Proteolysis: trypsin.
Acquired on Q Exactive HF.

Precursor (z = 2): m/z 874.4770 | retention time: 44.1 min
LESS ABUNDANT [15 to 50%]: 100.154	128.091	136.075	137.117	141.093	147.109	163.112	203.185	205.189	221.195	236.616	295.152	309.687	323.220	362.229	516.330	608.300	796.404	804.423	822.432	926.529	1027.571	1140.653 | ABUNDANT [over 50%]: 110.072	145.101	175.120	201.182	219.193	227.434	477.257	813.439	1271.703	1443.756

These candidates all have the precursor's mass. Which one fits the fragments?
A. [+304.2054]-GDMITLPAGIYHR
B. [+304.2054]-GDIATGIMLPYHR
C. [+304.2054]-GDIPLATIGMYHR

[+304.2054]-GDMITLPAGIYHR, choice A. Matches (b and y ions) = 10 for A, 4 for B and 4 for C.

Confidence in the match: confident, 99%
Identified fragments:
immonium H 110.072
immonium Y 136.075
y1+ 175.120
y2-NH3+ 295.152
b1+ 362.229
b2+ 477.257
b3+ 608.300
y7-NH3+ 796.404
b5-H2O+ 804.423
y7+ 813.439
b5+ 822.432
y8+ 926.529
y9+ 1027.571
y10+ 1140.653
y11+ 1271.703